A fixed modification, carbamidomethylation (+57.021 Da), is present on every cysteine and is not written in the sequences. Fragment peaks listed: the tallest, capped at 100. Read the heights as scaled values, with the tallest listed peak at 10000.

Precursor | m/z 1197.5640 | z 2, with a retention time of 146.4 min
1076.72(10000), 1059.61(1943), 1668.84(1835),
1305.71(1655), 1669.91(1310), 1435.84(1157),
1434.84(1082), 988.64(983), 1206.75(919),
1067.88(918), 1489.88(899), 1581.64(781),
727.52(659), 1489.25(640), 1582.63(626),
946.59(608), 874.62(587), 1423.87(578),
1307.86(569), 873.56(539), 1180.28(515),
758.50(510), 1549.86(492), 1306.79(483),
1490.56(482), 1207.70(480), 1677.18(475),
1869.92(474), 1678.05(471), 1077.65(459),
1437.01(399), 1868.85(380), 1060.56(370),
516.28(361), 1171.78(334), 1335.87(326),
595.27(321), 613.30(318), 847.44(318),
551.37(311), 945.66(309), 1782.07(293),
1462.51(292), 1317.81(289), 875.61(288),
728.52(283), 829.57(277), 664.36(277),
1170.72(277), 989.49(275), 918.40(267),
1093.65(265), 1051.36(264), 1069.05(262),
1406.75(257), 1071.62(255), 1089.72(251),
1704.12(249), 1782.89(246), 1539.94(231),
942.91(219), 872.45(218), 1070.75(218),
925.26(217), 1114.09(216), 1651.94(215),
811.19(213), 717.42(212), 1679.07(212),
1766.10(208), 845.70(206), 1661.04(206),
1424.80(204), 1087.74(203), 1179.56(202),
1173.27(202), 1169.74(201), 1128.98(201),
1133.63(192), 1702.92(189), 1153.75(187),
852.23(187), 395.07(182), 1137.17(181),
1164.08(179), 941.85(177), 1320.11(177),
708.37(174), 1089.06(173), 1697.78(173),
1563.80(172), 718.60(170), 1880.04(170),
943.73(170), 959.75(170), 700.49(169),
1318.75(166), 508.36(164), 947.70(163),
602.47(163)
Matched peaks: 516.28 [y4], 758.50 [y6], 873.56 [y7], 988.64 [y8], 1059.61 [y9], 1206.75 [y10], 1305.71 [y11], 1434.84 [y12], 1668.84 [y14], 1782.07 [y15], 1076.72 [y19 2+], 613.30 [b6], 1089.72 [b10], 1335.87 [b12], 1406.75 [b13], 1563.80 [y13-H2O], 1651.94 [y14-NH3], 1067.88 [y19-H2O 2+], 508.36 [b5-H2O], 1071.62 [b10-H2O], 1170.72 [b11-H2O], 1317.81 [b12-H2O], 989.49 [y8 iso1], 1060.56 [y9 iso1], 1207.70 [y10 iso1], 1306.79 [y11 iso1], 1435.84 [y12 iso1], 1669.91 [y14 iso1], 1782.89 [y15 iso1]
Rank 1: EIPDASISFEVFADDLETMEK(+8.01) [99%]
Formula: C99[13C]6H160N20[15N]2O39S
Calculated monoisotopic mass: 2393.1076 Da
Share of listed intensity explained: 56%
Bond coverage: 11 of 20
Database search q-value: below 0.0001
Organism: Staphylococcus aureus
Stretches of unproven order: E1-I2, P3-S6, S8-F9, L16-E17, T18-K21

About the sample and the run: Sample from Staphylococcus aureus subsp. aureus str. Newman. Cleavage enzyme: trypsin. The peptide ions were fragmented by CID. Expect fragment mass errors of up to 0.5 m/z.